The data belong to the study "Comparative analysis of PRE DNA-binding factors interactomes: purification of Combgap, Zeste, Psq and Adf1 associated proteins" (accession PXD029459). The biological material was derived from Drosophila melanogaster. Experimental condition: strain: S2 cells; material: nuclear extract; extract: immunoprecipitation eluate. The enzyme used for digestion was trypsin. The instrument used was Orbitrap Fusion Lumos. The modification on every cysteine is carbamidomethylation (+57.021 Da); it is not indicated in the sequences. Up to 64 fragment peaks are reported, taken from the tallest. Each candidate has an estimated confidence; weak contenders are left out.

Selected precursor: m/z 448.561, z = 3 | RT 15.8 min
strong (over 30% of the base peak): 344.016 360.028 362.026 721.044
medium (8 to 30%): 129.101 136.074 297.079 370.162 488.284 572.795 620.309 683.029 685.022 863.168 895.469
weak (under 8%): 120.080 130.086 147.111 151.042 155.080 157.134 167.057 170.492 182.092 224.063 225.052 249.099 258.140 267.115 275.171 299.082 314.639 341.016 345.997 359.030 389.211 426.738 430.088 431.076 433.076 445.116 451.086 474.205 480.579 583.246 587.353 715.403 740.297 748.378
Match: QAYEHQVVNQK
Certainty: confident, 99%
Intensity explained: 20%
Cleavages seen: 8 of 10
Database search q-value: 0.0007
Precursor neutral mass: 1342.661 Da
Order taken from the database: Q1-A2, Y3-E4
Peak annotations:
129.101  y1-H2O+
130.086  y1-NH3+
136.074  Y immonium
147.111  y1+
182.092  b2-H2O+
258.140  y2-NH3+
275.171  y2+
370.162  b6-H2O++
389.211  y3+
426.738  y7++
474.205  b4-H2O+
488.284  y4+
572.795  y9++
587.353  y5+
715.403  y6+
740.297  b6-NH3+